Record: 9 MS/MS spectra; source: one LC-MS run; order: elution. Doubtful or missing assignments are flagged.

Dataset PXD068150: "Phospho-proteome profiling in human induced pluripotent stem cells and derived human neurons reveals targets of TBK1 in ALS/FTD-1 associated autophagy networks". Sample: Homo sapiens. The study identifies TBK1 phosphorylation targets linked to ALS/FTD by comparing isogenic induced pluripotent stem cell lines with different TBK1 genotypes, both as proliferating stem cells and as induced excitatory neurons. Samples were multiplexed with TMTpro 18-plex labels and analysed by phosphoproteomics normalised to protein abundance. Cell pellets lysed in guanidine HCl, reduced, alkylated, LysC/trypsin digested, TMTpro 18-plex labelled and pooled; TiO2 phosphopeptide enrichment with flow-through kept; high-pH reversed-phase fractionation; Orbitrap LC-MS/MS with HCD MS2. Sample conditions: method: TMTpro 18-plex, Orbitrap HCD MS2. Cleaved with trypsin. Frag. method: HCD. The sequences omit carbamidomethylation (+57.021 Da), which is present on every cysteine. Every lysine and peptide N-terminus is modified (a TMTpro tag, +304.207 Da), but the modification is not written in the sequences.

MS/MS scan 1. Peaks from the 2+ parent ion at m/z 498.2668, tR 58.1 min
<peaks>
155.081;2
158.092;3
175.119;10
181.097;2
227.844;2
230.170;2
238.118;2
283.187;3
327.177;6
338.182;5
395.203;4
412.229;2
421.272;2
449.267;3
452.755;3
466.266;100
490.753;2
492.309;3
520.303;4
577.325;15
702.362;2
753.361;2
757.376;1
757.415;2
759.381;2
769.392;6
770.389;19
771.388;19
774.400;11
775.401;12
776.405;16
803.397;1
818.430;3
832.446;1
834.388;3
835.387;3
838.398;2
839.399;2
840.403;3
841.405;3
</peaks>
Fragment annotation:
175.119 → y1+
449.267 → b2+
520.303 → b3+
577.325 → b4+
158.092 → y1-NH3+
412.229 → y4-CH4SO+
757.415 → b6-CH4SO+
803.397 → b6-H2O+
421.272 → a2+
492.309 → a3+
466.266 → p-CH4SO++
Match: GSAGPM(ox)R
Match confidence: 0.90
Also possible: none close
Monoisotopic mass: 994.5191 Da; Bond coverage: 4 of 6; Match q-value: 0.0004; Organism: Homo sapiens; Neutral mass: 994.519 Da; Residues whose order the peaks leave open: G1-S2, P5-M6

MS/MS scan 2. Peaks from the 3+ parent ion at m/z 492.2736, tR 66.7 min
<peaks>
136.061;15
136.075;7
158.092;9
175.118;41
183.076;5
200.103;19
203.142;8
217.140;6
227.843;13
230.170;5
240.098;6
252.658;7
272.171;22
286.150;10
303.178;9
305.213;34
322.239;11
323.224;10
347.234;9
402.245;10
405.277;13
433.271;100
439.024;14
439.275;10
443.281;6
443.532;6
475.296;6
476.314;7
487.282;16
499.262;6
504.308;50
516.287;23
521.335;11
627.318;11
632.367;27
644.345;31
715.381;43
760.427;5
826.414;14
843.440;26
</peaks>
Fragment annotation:
175.118 → y1+
303.178 → y2+
402.245 → y3+
516.287 → y4+
644.345 → y5+
715.381 → y6+
843.440 → y7+
433.271 → b1+
504.308 → b2+
632.367 → b3+
760.427 → b4+
158.092 → y1-NH3+
286.150 → y2-NH3+
499.262 → y4-NH3+
627.318 → y5-NH3+
826.414 → y7-NH3+
487.282 → b2-NH3+
405.277 → a1+
476.314 → a2+
200.103 → internal AQ
305.213 → whole tag
Match: QAQQAQNVQR
Match confidence: 0.99
Also possible: none close
Monoisotopic mass: 1473.7973 Da; Bond coverage: 9 of 9; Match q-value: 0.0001; Organism: Homo sapiens; Neutral mass: 1473.799 Da; Residues whose order the peaks leave open: none

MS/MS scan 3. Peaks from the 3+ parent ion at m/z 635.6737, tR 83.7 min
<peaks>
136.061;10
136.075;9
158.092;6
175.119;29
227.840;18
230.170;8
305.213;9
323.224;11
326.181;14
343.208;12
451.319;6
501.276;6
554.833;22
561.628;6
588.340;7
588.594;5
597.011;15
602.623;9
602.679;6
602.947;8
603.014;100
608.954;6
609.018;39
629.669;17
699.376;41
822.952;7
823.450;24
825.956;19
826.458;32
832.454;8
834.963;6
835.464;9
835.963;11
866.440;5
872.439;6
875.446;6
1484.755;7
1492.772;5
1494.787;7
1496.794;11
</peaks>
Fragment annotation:
175.119 → y1+
343.208 → y3+
501.276 → y5+
699.376 → y7+
158.092 → y1-NH3+
326.181 → y3-NH3+
554.833 → b5-H3PO4++
603.014 → p-H3PO4+++
629.669 → p-H2O+++
305.213 → whole tag
Match: SQSKS(ph)PTGTPAR
Match confidence: 0.70
Also possible: S(ph)QSKSPTGTPAR (confidence 0.10); SQS(ph)KSPTGTPAR (confidence 0.05)
The doubt is over which residue is modified.
Organism: Homo sapiens; Neutral mass: 1903.999 Da

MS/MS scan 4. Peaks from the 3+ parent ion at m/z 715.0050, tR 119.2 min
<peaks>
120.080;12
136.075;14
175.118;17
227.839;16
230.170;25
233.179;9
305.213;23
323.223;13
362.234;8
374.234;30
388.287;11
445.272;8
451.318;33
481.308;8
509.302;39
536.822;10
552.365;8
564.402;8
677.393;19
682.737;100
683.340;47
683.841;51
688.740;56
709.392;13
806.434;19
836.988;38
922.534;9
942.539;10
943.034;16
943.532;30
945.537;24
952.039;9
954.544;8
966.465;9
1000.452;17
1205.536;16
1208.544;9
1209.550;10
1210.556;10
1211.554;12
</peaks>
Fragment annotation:
175.118 → y1+
362.234 → b1+
509.302 → b2+
677.393 → b4+
806.434 → b5+
966.465 → b6+
1000.452 → y9-CH4SO+
481.308 → a2+
120.080 → Imm-F
305.213 → whole tag
Match: GFPAECISGNM(ox)NQNQR
Match confidence: 0.90
Also possible: none close
Monoisotopic mass: 2141.9907 Da; Bond coverage: 6 of 15; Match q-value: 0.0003; Organism: Homo sapiens; Neutral mass: 2141.993 Da; Residues whose order the peaks leave open: P3-A4, I7-Q15

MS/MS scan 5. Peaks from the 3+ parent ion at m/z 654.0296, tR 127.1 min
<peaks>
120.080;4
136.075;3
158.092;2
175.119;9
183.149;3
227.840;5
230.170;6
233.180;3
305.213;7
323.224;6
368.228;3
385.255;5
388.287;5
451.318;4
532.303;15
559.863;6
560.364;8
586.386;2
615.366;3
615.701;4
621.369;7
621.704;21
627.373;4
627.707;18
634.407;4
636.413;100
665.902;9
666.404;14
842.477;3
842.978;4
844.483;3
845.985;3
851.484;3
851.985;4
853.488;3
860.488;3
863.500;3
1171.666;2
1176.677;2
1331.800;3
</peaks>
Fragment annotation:
175.119 → y1+
385.255 → y3+
559.863 → y7++
665.902 → y9++
158.092 → y1-NH3+
368.228 → y3-NH3+
532.303 → b3-H3PO4+
844.483 → b11-H3PO4++
621.369 → p-H3PO4+++
305.213 → whole tag
560.364 → y7++ 13C
Match: GST(ph)PDSTLKPLR
Match confidence: 0.70
Also possible: GS(ph)TPDSTLKPLR (confidence 0.20)
The doubt is over which residue is modified.
Organism: Homo sapiens; Neutral mass: 1959.067 Da

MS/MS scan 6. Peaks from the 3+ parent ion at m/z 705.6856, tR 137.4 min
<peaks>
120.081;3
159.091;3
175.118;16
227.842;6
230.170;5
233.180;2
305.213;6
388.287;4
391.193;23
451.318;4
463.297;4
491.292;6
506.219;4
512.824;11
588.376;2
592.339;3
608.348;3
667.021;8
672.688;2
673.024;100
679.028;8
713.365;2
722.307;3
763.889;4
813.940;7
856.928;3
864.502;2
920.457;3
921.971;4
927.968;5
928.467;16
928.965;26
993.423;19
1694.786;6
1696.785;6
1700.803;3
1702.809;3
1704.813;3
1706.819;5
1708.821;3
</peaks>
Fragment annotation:
175.118 → y1+
391.193 → y3+
506.219 → y4+
491.292 → b1+
592.339 → b2+
512.824 → b3++
722.307 → y6-H3PO4+
993.423 → y9-H3PO4+
713.365 → y10-H3PO4++
763.889 → y11-H3PO4++
813.940 → b9-H3PO4++
921.971 → b11-H3PO4++
463.297 → a1+
673.024 → p-H3PO4+++
120.081 → Imm-F
159.091 → Imm-W
305.213 → whole tag
Match: WTKPSSFS(ph)DSER
Match confidence: 0.60
Also possible: WTKPSS(ph)FSDSER (confidence 0.25); WTKPS(ph)SFSDSER (confidence 0.15)
The doubt is over which residue is modified.
Organism: Homo sapiens; Neutral mass: 2114.035 Da

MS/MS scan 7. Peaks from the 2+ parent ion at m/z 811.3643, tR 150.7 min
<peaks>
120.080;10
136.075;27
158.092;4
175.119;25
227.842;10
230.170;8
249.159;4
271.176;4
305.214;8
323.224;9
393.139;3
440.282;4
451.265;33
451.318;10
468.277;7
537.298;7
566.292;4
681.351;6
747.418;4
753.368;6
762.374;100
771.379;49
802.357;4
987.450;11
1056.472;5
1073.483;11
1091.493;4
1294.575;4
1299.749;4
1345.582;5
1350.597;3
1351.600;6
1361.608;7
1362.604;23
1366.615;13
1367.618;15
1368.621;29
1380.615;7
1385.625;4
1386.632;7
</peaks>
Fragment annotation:
175.119 → y1+
451.265 → y3+
566.292 → y4+
987.450 → y8+
468.277 → b1+
158.092 → y1-NH3+
271.176 → y2-NH3+
1056.472 → y9-H3PO4+
537.298 → b2-H3PO4+
681.351 → b4-H3PO4+
1073.483 → b7-H3PO4+
440.282 → a1+
762.374 → p-H3PO4++
802.357 → p-H2O++
393.139 → internal YND
136.075 → Imm-Y
305.214 → whole tag
Match: YS(ph)GSYNDYLR
Match confidence: 0.98
Also possible: none close
Monoisotopic mass: 1620.7146 Da; Bond coverage: 5 of 9; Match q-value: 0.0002; Organism: Homo sapiens; Neutral mass: 1620.714 Da; Residues whose order the peaks leave open: G3-N6, Y8-L9

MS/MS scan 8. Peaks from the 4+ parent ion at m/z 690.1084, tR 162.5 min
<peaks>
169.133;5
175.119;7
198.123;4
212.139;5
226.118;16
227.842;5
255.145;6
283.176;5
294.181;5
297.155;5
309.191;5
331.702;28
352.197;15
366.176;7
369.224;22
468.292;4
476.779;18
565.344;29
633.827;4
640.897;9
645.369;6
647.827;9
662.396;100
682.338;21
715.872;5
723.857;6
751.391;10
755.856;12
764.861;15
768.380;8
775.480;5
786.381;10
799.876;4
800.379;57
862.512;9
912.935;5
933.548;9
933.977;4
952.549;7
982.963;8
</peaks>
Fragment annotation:
175.119 → y1+
369.224 → y3+
468.292 → y4+
565.344 → y5+
283.176 → y5++
662.396 → y6+
331.702 → y6++
775.480 → y7+
862.512 → y8+
933.548 → y9+
647.827 → b8++
764.861 → b10++
800.379 → b11++
912.935 → b13++
255.145 → y2-NH3+
352.197 → y3-NH3+
645.369 → y6-NH3+
952.549 → b6-H3PO4+
476.779 → b6-H3PO4++
682.338 → b9-H2O++
715.872 → b10-H3PO4++
755.856 → b10-H2O++
751.391 → b11-H3PO4++
982.963 → b15-H2O++
198.123 → internal PQ-CO
226.118 → internal PQ
294.181 → internal PPV
297.155 → internal APQ
Match: VERPPS(ph)PFSM(ox)APQASLPPVPPR
Match confidence: 0.99
Also possible: none close
Monoisotopic mass: 2756.4046 Da; Bond coverage: 11 of 21; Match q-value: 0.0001; Organism: Homo sapiens; Neutral mass: 2756.404 Da; Residues whose order the peaks leave open: V1-F8, S9-M10, P12-Q13

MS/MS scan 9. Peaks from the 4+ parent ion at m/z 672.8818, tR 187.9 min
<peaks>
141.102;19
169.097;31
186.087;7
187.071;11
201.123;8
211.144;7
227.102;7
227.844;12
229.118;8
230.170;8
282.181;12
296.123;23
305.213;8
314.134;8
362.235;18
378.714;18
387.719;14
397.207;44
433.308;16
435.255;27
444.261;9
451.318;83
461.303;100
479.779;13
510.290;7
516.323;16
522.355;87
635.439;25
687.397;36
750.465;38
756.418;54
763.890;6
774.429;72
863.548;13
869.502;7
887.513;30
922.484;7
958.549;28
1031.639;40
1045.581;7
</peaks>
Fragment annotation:
451.318 → y1+
522.355 → y2+
635.439 → y3+
750.465 → y4+
863.548 → y5+
1031.639 → y7+
516.323 → y7++
362.235 → b1+
461.303 → b2+
687.397 → b4+
774.429 → b5+
887.513 → b6+
958.549 → b7+
1045.581 → b8+
756.418 → b5-H2O+
869.502 → b6-H2O+
433.308 → a2+
141.102 → internal PA-CO
169.097 → internal PA
186.087 → internal GAG
187.071 → internal GE
201.123 → internal SL
211.144 → internal LP
227.102 → internal PE
229.118 → internal LD
282.181 → internal LPA
296.123 → internal PES-H2O
314.134 → internal PES
397.207 → internal PALD
510.290 → internal PALDL
305.213 → whole tag
Match: GVPESLASGEGAGAGLPALDLAK
Match confidence: 0.99
Also possible: none close
Monoisotopic mass: 2687.4991 Da; Bond coverage: 13 of 22; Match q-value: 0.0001; Organism: Homo sapiens; Neutral mass: 2687.498 Da; Residues whose order the peaks leave open: P3-E4, G9-L16, P17-A18